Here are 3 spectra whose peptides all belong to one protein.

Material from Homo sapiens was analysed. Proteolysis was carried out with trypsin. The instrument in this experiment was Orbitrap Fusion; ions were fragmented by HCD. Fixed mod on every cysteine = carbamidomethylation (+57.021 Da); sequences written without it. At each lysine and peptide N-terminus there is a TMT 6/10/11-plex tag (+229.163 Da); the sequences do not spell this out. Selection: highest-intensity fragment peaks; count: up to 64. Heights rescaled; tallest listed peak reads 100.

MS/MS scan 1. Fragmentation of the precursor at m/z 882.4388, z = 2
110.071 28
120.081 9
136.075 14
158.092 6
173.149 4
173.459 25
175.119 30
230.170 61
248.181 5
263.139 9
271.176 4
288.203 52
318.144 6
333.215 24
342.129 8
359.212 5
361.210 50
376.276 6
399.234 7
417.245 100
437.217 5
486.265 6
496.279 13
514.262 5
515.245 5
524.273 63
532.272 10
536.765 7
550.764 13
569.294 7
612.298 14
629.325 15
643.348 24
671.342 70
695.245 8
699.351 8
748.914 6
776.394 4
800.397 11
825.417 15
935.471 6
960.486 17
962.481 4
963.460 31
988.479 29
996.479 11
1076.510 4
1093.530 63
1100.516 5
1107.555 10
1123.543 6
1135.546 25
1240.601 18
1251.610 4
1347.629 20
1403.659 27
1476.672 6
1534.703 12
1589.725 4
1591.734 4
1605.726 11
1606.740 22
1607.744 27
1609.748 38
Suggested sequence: MYFPGYFPN[+0.9840]ELR [99%]
Annotated peaks:
* 175.119 = y1 +R
* 288.203 = y2 +L
* 417.245 = y3 +E
* 532.272 = y4 +N[+0.9840]
* 629.325 = y5 +P
* 776.394 = y6 +F
* 996.479 = y8 +GY
* 1093.530 = y9 +P
* 1240.601 = y10 +F
* 1403.659 = y11 +Y
* 361.210 = b1 +M
* 524.273 = b2 +Y
* 671.342 = b3 +F
* 825.417 = b5 +PG
* 988.479 = b6 +Y
* 1135.546 = b7 +F
* 1347.629 = b9 +PN[+0.9840]
* 1476.672 = b10 +E
* 158.092 = y1-NH3
* 271.176 = y2-NH3
* 399.234 = y3-H2O
* 514.262 = y4-H2O
* 515.245 = y4-NH3
* 612.298 = y5-NH3
* 1076.510 = y9-NH3
* 333.215 = a1
* 496.279 = a2
* 643.348 = a3
* 960.486 = a6
* 1107.555 = a7
* 318.144 = PGY internal
* 342.129 = PN[+0.9840]E internal
* 120.081 = Imm-F
* 136.075 = Imm-Y
* 230.170 = whole tag

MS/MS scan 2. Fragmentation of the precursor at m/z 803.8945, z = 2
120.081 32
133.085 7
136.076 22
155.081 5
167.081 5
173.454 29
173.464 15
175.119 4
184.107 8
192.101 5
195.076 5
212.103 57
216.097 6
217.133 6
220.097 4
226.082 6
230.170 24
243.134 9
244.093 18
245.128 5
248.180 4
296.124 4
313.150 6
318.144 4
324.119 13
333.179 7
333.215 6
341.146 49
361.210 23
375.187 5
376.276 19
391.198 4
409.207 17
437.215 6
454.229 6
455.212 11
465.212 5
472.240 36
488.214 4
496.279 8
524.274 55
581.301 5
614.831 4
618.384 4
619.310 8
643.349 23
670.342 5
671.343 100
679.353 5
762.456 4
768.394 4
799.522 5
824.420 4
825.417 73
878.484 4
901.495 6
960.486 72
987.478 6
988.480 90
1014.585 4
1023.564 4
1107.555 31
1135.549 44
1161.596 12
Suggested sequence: MYFPGYFPNEL [99%]
Annotated peaks:
* 375.187 = y3 +NEL
* 472.240 = y4 +P
* 619.310 = y5 +F
* 361.210 = b1 +M
* 524.274 = b2 +Y
* 671.343 = b3 +F
* 768.394 = b4 +P
* 825.417 = b5 +G
* 988.480 = b6 +Y
* 1135.549 = b7 +F
* 243.134 = y2-H2O
* 454.229 = y4-H2O
* 455.212 = y4-NH3
* 333.215 = a1
* 496.279 = a2
* 643.349 = a3
* 960.486 = a6
* 1107.555 = a7
* 155.081 = PG internal
* 184.107 = PN-CO internal
* 212.103 = PN internal
* 216.097 = NE-CO internal
* 217.133 = FP-CO internal
* 226.082 = NE-H2O internal
* 244.093 = NE internal
* 245.128 = FP internal
* 318.144 = PGY internal
* 341.146 = PNE internal
* 465.212 = YFPG internal
* 488.214 = FPNE internal
* 120.081 = Imm-F
* 136.076 = Imm-Y
* 230.170 = whole tag

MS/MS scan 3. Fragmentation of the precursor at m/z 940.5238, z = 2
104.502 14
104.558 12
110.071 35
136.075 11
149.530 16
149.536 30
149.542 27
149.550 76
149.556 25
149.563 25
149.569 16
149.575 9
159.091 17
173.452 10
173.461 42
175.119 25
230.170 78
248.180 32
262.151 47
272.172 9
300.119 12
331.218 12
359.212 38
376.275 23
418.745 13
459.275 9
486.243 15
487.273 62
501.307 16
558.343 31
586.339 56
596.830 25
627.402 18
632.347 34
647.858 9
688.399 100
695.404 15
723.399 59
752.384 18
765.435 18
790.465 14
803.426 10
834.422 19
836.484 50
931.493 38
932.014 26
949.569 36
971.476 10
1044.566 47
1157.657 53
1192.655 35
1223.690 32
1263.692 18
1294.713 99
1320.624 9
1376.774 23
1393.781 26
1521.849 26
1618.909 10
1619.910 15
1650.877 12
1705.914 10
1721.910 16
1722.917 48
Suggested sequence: EQVHLIQN[+0.9840]AIIESR [99%]
Annotated peaks:
* 175.119 = y1 +R
* 262.151 = y2 +S
* 688.399 = y6
* 803.426 = y7 +N[+0.9840]
* 931.493 = y8 +Q
* 1044.566 = y9 +I
* 1157.657 = y10 +L
* 1294.713 = y11 +H
* 647.858 = y11²⁺
* 1393.781 = y12 +V
* 1521.849 = y13 +Q
* 359.212 = b1 +E
* 487.273 = b2 +Q
* 586.339 = b3 +V
* 723.399 = b4 +H
* 836.484 = b5 +L
* 949.569 = b6 +I
* 1192.655 = b8 +QN[+0.9840]
* 596.830 = b8²⁺
* 1263.692 = b9 +A
* 632.347 = b9²⁺
* 1376.774 = b10 +I
* 1618.909 = b12 +IE
* 331.218 = a1
* 459.275 = a2
* 558.343 = a3
* 695.404 = a4
* 932.014 = parent-NH3²⁺
* 110.071 = Imm-H
* 230.170 = whole tag
* 1619.910 = b12 M+1

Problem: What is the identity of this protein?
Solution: Izumo sperm-egg fusion protein 4 (IZUMO4, Q1ZYL8).

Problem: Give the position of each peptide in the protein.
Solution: MYFPGYFPNEL (96-106), MYFPGYFPNELR (96-107), EQVHLIQNAIIESR (112-125).

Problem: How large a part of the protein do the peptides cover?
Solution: Of the 232 residues in the protein, the peptides cover 26, or 11%.